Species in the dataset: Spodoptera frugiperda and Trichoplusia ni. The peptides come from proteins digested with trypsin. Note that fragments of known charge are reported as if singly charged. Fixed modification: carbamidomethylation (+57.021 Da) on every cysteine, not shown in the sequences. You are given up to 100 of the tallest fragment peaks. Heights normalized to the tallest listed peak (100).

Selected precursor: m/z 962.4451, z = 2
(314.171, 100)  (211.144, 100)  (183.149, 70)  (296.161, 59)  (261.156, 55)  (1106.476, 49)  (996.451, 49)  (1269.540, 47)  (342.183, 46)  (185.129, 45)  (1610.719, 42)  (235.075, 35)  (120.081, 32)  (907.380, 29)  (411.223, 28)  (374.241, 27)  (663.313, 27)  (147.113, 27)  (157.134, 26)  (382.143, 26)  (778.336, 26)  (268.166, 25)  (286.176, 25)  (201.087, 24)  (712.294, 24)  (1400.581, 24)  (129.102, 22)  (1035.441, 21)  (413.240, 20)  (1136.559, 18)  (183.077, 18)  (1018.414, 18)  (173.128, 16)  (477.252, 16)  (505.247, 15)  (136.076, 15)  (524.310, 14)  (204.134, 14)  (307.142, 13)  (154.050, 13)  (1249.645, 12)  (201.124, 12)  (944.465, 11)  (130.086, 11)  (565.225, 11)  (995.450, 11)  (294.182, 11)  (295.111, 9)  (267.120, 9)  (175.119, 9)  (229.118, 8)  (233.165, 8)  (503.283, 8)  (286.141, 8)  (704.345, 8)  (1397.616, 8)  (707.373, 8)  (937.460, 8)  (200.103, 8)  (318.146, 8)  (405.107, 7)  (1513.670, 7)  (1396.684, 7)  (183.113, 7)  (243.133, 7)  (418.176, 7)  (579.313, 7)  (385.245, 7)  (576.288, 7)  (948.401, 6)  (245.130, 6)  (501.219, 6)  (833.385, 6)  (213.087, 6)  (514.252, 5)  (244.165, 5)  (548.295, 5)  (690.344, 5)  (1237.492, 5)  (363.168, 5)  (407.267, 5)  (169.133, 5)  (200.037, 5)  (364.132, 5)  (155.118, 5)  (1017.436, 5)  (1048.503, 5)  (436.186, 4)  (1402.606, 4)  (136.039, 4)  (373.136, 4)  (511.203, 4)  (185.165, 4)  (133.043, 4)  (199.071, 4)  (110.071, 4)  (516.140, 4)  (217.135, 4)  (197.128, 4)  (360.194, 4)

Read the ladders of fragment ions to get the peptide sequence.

The neutral mass is 1922.876 Da for the 2+ precursor at m/z 962.4451.

Take water plus a proton (19.018) as the start and read the y series from the C-terminus:
y1 147.113: +128.095 = K
y2 204.134: +57.021 = G
y3 261.156: +57.022 = G
y4 374.241: +113.085 = L/I
y5 503.283: +129.042 = E
y6 663.313: +160.030 = C(+57.02)
y7 778.336: +115.023 = D
y8 907.380: +129.044 = E
y9 1035.441: +128.061 = Q
y10 1106.476: +71.035 = A
y11 1269.540: +163.064 = Y
y12 1400.581: +131.041 = M
y13 1513.670: +113.089 = L/I
y14 1610.719: +97.049 = P
From the final y ion to the full peptide (MH+): 313.16 = a stretch of undetermined residues

Starting from a proton (1.007), the b series reads from the N-terminus:
b2 201.087: +200.080 = possibly A + E (order not shown)
b3 314.171: +113.084 = L/I
b4 411.223: +97.052 = P
b5 524.310: +113.087 = L/I

Putting the steps together: <gap 200.080>LPLMYAQEDCELGGK. This is not a full sequence. L = Leu or Ile.

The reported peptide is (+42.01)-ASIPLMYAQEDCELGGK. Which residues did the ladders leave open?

The gap of 200.080 is (+42.01)-AS, calculated 200.080.
Peptide mass: 1922.875 Da (calculated).

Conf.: confident, 99%
Ions assigned:
- y(1)-H2O, 129.102
- y(1)-NH3, 130.086
- imm(C(cam)), 133.043
- imm(Y), 136.076
- y(1), 147.113
- internal-SI-CO, 173.128
- b(2)-H2O, 183.077
- internal-SI-H2O, 183.113
- internal-IP-CO, 183.149
- internal-AQ, 200.103
- b(2), 201.087
- internal-SI, 201.124
- y(2), 204.134
- internal-IP, 211.144
- internal-LM-CO, 217.135
- internal-EL, 243.133
- internal-LM, 245.130
- y(3), 261.156
- a(3), 286.176
- internal-MY, 295.111
- b(3)-H2O, 296.161
- b(3), 314.171
- internal-PLM, 342.183
- internal-YAQ, 363.168
- internal-QED, 373.136
- y(4), 374.241
- internal-EDC, 405.107
- b(4), 411.223
- y(5), 503.283
- internal-PLMY, 505.247
- b(5), 524.310
- internal-PLMYA, 576.288
- y(6), 663.313
- internal-PLMYAQ, 704.345
- y(7), 778.336
- y(8), 907.380
- y(9)-H2O, 1017.436
- y(9)-NH3, 1018.414
- y(9), 1035.441
- y(10), 1106.476
- y(11), 1269.540
- y(12), 1400.581
- y(13), 1513.670
- y(14), 1610.719